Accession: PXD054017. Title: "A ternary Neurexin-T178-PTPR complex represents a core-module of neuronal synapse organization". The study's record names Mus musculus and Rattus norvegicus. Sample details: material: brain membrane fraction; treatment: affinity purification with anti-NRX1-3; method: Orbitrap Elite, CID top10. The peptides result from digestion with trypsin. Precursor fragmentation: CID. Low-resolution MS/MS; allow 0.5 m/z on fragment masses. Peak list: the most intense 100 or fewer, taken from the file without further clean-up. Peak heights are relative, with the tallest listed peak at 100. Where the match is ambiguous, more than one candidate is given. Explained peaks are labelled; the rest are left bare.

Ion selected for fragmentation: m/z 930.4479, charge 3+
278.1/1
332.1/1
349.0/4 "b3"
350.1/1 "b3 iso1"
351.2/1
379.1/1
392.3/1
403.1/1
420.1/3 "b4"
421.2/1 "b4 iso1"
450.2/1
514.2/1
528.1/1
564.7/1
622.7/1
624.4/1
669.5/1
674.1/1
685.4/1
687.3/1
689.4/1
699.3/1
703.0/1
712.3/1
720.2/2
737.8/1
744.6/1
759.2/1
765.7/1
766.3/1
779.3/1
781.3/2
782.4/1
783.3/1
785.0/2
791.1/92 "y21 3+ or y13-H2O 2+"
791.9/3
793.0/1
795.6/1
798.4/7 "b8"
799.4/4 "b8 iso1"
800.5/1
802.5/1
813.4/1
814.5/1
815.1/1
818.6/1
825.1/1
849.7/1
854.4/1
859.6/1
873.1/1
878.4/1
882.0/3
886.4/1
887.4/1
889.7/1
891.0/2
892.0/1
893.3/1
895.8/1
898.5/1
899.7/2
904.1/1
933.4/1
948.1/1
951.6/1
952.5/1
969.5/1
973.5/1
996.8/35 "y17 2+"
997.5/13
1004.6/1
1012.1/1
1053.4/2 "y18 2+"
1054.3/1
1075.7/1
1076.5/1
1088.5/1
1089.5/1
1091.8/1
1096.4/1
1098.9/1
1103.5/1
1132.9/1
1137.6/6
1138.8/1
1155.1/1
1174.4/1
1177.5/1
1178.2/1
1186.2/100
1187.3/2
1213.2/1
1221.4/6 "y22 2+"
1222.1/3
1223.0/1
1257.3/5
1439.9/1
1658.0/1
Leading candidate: NYAAPPAIPPAQC(+57.02)PPSTSWQQSHQR (good)
Error: +2.8 ppm
Matched intensity: 45%
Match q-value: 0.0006
From protein: Potassium voltage-gated channel subfamily KQT member 2 (Kcnq2, Q9Z351)
Protein's organism: Mus musculus
Precursor neutral mass: 2788.322 Da